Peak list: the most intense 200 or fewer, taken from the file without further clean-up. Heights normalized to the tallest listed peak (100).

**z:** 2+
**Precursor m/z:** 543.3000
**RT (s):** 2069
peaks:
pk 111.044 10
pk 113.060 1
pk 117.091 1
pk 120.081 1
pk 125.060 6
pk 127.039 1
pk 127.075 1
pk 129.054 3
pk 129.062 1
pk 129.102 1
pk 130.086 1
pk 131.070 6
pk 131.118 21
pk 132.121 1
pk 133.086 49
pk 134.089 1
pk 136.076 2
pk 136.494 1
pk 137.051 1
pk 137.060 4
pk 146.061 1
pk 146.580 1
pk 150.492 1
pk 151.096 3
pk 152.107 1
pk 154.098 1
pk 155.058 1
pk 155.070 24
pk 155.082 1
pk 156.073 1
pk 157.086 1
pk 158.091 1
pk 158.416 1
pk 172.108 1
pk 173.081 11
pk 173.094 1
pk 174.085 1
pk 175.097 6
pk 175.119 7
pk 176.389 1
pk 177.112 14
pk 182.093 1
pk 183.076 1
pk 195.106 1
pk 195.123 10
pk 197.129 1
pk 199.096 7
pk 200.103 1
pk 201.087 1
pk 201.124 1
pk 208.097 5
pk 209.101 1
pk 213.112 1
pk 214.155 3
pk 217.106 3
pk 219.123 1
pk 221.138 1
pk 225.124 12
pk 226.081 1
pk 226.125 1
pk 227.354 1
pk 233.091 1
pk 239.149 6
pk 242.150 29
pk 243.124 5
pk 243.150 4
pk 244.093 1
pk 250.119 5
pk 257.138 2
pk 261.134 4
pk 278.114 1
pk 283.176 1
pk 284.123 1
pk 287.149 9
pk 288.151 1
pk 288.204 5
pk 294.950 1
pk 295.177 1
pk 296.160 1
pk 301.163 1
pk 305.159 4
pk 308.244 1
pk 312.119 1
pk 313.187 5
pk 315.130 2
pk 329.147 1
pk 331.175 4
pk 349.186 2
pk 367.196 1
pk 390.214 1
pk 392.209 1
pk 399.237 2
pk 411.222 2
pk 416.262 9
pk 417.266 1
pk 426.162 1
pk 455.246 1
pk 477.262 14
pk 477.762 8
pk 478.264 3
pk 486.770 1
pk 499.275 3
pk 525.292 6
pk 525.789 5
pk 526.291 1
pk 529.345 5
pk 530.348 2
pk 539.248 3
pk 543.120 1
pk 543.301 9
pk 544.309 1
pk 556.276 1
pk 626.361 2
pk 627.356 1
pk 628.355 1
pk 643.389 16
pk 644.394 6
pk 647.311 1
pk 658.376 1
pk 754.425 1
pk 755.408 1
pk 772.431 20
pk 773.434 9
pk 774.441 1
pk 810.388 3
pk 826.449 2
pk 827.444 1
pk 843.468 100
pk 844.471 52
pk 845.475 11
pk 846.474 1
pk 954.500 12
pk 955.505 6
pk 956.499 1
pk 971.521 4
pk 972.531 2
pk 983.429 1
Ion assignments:
y1 +R 175.12
y2 +L 288.20
y3 +Q 416.26
y4 +L 529.35
y5 +N 643.39
y6 +E 772.43
y7 +A 843.47
y8 +Q 971.52
b2 +LQ 242.15
b3 +A 313.19
b5 +EN 556.28
y1-NH3 158.09
y3-NH3 399.24
y5-NH3 626.36
y6-H2O 754.43
y6-NH3 755.41
y7-NH3 826.45
y8-NH3 954.50
y8-H2O²⁺ 477.26
b2-NH3 225.12
b3-H2O 295.18
b3-NH3 296.16
b5-NH3 539.25
a2 214.16
int(QA-CO) 172.11
int(AE-CO) 173.09
int(AE-H2O) 183.08
int(QA) 200.10
int(AE) 201.09
int(EN-H2O) 226.08
int(EN) 244.09
int(AEN) 315.13
int(QAE) 329.15
b2-NH3 isotope 226.13
y3 isotope 417.27
y8-H2O²⁺ isotope 477.76
y8-H2O²⁺ 2nd isotope 478.26
y4 isotope 530.35
y5 isotope 644.39
y6 isotope 773.43
y6 2nd isotope 774.44
y7 isotope 844.47
y7 2nd isotope 845.48
y7 3rd isotope 846.47
y8-NH3 isotope 955.51
y8 isotope 972.53
Sequence: LQAENLQLR at M+1
Confidence: 0.90
Alternative assignments: none in contention
Monoisotopic mass: 1083.6037 Da | Residues the ladder does not order: none

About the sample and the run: Taxonomy: Homo sapiens. enzyme=trypsin. The data were collected using HCD fragmentation.